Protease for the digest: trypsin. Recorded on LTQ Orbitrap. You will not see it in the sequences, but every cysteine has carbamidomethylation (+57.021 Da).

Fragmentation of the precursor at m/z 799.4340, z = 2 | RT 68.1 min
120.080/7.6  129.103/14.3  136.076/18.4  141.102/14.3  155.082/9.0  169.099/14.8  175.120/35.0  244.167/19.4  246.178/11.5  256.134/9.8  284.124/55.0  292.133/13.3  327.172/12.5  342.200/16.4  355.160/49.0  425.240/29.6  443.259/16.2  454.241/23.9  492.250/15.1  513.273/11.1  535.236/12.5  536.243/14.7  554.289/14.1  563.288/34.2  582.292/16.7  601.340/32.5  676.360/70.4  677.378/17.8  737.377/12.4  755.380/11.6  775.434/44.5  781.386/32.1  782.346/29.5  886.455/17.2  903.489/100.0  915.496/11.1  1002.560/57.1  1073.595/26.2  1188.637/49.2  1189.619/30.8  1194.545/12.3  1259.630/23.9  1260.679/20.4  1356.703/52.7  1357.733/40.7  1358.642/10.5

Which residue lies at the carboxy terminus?
R, arginine.

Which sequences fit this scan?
{"AGLPADAVQVLATTDR": "very high"}

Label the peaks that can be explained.
175.120 is y1; 492.250 is y4; 563.288 is y5; 676.360 is y6; 775.434 is y7; 903.489 is y8; 1002.560 is y9; 1073.595 is y10; 1188.637 is y11; 1356.703 is y13; 886.455 is y8-NH3; 141.102 is int PA-CO; 169.099 is int PA; 284.124 is int PAD; 355.160 is int PADA; 582.292 is int PADAVQ

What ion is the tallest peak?
The signal at m/z 903.489 is annotated y8: the last 8 residues (QVLATTDR), charge 1+.

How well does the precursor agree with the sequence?
The m/z calculates to 799.4308, so the error is +3.9 ppm.